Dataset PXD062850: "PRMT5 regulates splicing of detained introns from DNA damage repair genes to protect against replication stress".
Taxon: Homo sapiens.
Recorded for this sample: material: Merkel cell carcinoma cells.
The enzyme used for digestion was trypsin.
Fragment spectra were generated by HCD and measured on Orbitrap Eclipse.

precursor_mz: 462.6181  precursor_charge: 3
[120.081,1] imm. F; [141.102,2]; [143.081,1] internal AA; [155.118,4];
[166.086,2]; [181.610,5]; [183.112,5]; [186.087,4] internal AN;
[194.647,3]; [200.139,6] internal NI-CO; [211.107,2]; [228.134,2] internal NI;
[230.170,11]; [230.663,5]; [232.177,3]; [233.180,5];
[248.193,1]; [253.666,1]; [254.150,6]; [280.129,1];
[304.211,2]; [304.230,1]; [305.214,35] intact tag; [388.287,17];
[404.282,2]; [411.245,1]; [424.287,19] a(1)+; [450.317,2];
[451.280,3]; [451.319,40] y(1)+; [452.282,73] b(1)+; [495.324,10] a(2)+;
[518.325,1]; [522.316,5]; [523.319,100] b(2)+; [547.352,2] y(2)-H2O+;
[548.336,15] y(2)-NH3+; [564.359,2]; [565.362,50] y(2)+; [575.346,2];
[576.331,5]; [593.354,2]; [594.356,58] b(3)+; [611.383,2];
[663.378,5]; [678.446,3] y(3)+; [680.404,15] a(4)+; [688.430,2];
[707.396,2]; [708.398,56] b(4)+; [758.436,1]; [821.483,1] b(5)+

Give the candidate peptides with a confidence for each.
{"[+304.2071]-FAANINK[+304.2071]": "high"}

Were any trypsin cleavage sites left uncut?
Zero.